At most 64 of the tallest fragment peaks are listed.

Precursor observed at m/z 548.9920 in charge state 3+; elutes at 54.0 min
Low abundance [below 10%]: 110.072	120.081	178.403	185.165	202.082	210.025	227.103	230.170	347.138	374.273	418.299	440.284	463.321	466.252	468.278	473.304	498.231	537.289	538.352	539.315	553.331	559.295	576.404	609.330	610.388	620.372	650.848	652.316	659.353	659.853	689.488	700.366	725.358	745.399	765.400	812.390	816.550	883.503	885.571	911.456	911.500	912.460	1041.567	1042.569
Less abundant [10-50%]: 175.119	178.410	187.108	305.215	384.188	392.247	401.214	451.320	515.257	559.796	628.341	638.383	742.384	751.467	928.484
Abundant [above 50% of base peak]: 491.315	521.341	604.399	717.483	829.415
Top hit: (tmtpro)-SVLLVSNLNPER
ID confidence: very strong
Could also be: none close
PTMs: a TMTpro tag on the N-terminus | Calculated monoisotopic mass: 1643.9531 Da | Explained intensity: 61% | Bonds covered: 10 of 11 | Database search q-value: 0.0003 | Species: Homo sapiens | Stretches of unproven order: P10-E11
Explained peaks: 604.399 (b3), 717.483 (b4), 829.415 (y7), 491.315 (b2), 515.257 (y4), 401.214 (y3), 187.108 (VS internal), 742.384 (y6), 175.119 (y1), 928.484 (y8), 305.215 (tag ion), 628.341 (y5), 384.188 (y3-NH3), 392.247 (b1), 812.390 (y7-NH3), 498.231 (y4-NH3), 202.082 (SN internal), 576.404 (a3), 816.550 (b5), 463.321 (a2), 689.488 (a4), 473.304 (b2-H2O), 1042.569 (y9 isotope), 911.456 (y8-NH3), 1041.567 (y9), 725.358 (y6-NH3), 227.103 (PE internal), 885.571 (b6-H2O)

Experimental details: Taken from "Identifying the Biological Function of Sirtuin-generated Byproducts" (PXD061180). The analysed material came from Homo sapiens. Sample details: strain: HCT116; material: cell lysate; extract: soluble fraction after 48-58 °C heat gradient; multiplexed treatments: water control, O-acetyl-ADP-ribose, ADP-ribose, nicotinamide, NAD, AMP (1 mM each). Proteins were cut into peptides with trypsin. Run on Orbitrap Fusion Lumos, fragmented with HCD.